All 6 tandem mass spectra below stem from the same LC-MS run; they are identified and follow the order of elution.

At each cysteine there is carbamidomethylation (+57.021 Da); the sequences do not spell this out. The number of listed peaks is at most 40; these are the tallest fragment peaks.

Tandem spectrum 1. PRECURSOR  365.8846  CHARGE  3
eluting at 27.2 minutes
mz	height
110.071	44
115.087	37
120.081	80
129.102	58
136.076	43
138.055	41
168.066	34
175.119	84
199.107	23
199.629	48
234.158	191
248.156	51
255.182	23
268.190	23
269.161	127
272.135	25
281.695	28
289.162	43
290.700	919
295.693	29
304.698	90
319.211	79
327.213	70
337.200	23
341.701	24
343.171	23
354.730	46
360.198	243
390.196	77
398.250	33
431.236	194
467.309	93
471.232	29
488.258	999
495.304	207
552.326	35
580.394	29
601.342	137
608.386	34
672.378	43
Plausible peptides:
- [Acetyl]-RKPALGAANR (0.99)
Monoisotopic mass: 1094.6309 Da
Backbone bonds with an ion: 8 of 9
Measured neutral mass: 1094.632 Da
What each peak is: 175.119 y1, 248.156 b4++, 272.135 y2-NH3, 289.162 y2, 295.693 b5-H2O++, 304.698 b5++, 327.213 b2, 343.171 y3-NH3, 360.198 y3, 431.236 y4, 467.309 a4, 471.232 y5-NH3, 488.258 y5, 495.304 b4, 580.394 a5, 601.342 y6, 608.386 b5, 672.378 y7

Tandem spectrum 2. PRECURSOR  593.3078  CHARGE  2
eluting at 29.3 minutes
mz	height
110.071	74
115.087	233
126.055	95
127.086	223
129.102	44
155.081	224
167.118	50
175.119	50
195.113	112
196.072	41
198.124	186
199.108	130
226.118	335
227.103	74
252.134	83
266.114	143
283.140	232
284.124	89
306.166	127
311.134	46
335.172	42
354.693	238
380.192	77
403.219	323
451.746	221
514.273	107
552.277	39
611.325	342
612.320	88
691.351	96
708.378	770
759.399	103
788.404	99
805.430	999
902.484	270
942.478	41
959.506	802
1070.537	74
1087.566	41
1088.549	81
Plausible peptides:
- PQGPPPPPQGGR via the M+1 peak (0.90)
Monoisotopic mass: 1183.6098 Da
Backbone bonds with an ion: 8 of 11
Measured neutral mass: 1184.601 Da (M+1 peak)
What each peak is: 127.086 int GP-CO, 155.081 int GP, 167.118 int PP-CO, 175.119 y1, 195.113 int PP, 198.124 a2, 226.118 b2, 252.134 int GPP, 266.114 b3-NH3, 283.140 b3, 306.166 y6++, 354.693 y7++, 380.192 b4, 403.219 y8++, 451.746 y9++, 514.273 y5, 611.325 y6, 691.351 y7-NH3, 708.378 y7, 788.404 y8-NH3, 805.430 y8, 902.484 y9, 942.478 y10-NH3, 959.506 y10, 1070.537 y11-NH3, 1087.566 y11

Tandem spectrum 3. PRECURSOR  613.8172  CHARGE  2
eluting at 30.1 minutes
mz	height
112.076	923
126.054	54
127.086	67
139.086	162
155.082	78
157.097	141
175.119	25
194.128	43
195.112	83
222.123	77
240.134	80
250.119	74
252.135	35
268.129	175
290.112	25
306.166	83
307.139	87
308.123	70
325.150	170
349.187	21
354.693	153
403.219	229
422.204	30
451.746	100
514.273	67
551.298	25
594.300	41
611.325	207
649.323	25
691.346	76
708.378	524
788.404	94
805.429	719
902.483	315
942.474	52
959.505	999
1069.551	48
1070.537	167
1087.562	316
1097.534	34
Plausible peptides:
- [Acetyl]-PQGPPPPPQGGR (0.99)
Monoisotopic mass: 1225.6204 Da
Backbone bonds with an ion: 8 of 11
Measured neutral mass: 1225.620 Da
What each peak is: 112.076 a1, 127.086 int GP-CO, 155.082 int GP, 175.119 y1, 195.112 int PP, 240.134 a2, 250.119 b2-H2O, 252.135 int GPP, 268.129 b2, 306.166 y6++, 307.139 b3-H2O, 308.123 b3-NH3, 325.150 b3, 349.187 int GPPP, 354.693 y7++, 403.219 y8++, 422.204 b4, 451.746 y9++, 514.273 y5, 594.300 y6-NH3, 611.325 y6, 691.346 y7-NH3, 708.378 y7, 788.404 y8-NH3, 805.429 y8, 902.483 y9, 942.474 y10-NH3, 959.505 y10, 1070.537 y11-NH3, 1087.562 y11

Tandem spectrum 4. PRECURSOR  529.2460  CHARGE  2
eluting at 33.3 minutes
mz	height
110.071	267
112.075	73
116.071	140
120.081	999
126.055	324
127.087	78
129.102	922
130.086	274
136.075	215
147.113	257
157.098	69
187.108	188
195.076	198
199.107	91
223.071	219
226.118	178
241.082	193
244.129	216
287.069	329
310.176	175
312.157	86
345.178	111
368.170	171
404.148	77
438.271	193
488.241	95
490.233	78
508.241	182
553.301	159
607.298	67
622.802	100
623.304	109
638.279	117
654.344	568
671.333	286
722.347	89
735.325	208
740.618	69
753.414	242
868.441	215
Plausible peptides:
- [Acetyl]-M[Oxidation]DVTDKYK (0.99)
Monoisotopic mass: 1056.4798 Da
Backbone bonds with an ion: 7 of 7
Measured neutral mass: 1056.477 Da
What each peak is: 129.102 y1-H2O, 130.086 y1-NH3, 136.075 imm. Y, 147.113 y1, 241.082 b2-CH4SO, 287.069 b2-H2O, 310.176 y2, 345.178 int TDK, 404.148 b3, 438.271 y3, 508.241 int TDKY, 553.301 y4, 654.344 y5, 753.414 y6, 868.441 y7

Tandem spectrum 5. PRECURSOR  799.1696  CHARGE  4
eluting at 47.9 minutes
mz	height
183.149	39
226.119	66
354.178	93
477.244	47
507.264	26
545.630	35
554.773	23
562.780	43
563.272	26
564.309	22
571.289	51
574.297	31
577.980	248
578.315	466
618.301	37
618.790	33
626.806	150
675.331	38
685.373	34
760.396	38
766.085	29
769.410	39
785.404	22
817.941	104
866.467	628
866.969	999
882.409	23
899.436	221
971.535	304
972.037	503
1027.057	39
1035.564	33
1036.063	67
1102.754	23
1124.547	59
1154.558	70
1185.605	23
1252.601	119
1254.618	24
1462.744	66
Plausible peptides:
- PQGPPPPGGNPQQPLPPPAGKPQGPPPPPQGGR (0.90)
Monoisotopic mass: 3192.6581 Da
Backbone bonds with an ion: 10 of 32
Measured neutral mass: 3192.649 Da
What each peak is: 226.119 b2, 354.178 int PQQ, 477.244 b5, 545.630 y17+++, 564.309 int PQQPL, 574.297 b6, 577.980 y18+++, 578.315 y18+++ 13C, 685.373 y14++, 769.410 y16++, 817.941 y17++, 866.467 y18++, 866.969 y18++ 13C, 882.409 b10-NH3, 899.436 b10, 971.535 y20++, 972.037 y20++ 13C, 1027.057 y21-NH3++, 1035.564 y21++, 1036.063 y21++ 13C, 1124.547 b12, 1252.601 b13, 1462.744 b15

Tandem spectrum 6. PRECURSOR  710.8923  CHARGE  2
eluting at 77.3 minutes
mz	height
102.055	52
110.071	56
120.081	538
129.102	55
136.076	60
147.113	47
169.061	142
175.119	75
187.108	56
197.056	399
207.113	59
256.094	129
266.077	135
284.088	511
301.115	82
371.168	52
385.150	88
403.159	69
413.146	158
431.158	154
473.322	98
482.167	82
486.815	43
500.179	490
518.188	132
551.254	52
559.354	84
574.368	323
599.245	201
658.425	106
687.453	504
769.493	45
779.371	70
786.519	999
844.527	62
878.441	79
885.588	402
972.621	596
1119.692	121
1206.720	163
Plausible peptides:
- [Acetyl]-DGSFSVVITGLRK (0.99)
Monoisotopic mass: 1419.7722 Da
Backbone bonds with an ion: 9 of 12
Measured neutral mass: 1419.770 Da
What each peak is: 120.081 imm. F, 129.102 y1-H2O, 147.113 y1, 187.108 int SV, 197.056 b2-H2O, 284.088 b3-H2O, 431.158 b4-H2O, 473.322 y4, 486.815 y9++, 518.188 b5-H2O, 574.368 y5, 687.453 y6, 769.493 y7-NH3, 786.519 y7, 885.588 y8, 972.621 y9, 1119.692 y10, 1206.720 y11

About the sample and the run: Origin (species): Homo sapiens. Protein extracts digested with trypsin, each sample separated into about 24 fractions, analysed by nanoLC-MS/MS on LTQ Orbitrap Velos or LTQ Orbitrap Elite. Peptides were generated by digestion with trypsin. The peptide ions were fragmented by HCD.